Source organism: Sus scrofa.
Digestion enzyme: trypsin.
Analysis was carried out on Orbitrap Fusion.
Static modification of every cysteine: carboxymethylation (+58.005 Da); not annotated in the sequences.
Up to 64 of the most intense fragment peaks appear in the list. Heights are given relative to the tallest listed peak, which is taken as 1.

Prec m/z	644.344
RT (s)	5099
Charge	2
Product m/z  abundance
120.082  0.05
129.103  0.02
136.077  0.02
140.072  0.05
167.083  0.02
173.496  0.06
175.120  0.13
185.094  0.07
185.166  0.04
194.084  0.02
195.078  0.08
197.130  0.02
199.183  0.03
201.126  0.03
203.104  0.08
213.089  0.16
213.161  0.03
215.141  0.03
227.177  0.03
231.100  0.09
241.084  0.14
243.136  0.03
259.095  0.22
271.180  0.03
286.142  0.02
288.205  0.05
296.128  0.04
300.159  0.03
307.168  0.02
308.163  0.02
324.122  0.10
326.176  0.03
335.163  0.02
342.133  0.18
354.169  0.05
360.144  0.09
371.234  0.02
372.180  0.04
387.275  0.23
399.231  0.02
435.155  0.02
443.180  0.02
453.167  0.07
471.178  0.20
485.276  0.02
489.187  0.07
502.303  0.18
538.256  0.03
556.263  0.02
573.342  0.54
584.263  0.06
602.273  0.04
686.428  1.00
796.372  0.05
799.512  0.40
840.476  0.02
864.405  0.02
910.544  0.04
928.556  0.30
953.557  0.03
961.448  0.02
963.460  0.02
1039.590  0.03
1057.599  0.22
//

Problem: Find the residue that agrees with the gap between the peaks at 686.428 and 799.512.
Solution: They sit 113.084 apart, and that matches leucine or isoleucine (L/I) (residue mass 113.084).

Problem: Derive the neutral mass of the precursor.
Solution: Applying (m/z − 1.00728) × 2 yields 1286.673 Da.

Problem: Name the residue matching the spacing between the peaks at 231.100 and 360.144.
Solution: Delta = 129.044; match: glutamate (E) (residue mass 129.043).

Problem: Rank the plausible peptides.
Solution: {"ETEEILADVLR": "high"}

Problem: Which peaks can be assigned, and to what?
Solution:
686.428  y6
573.342  y5
799.512  y7
928.556  y8
387.275  y3
259.095  internal-EE
1057.599  y9
471.178  b4-H2O
502.303  y4
342.133  b3-H2O
213.089  b2-H2O
241.084  internal-EE-H2O
175.120  y1
231.100  b2
360.144  b3
203.104  a2
489.187  b4
584.263  b5-H2O
288.205  y2
354.169  internal-EEI-H2O
910.544  y8-H2O
602.273  b5
372.180  internal-EEI
185.166  internal-VL-CO
1039.590  y9-H2O
271.180  y2-NH3
243.136  internal-EI
227.177  internal-IL
213.161  internal-VL
199.183  internal-IL-CO
300.159  internal-LAD
215.141  internal-EI-CO
399.231  internal-LADV
286.142  internal-ADV
485.276  y4-NH3

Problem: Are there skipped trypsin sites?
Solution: No missed cleavages.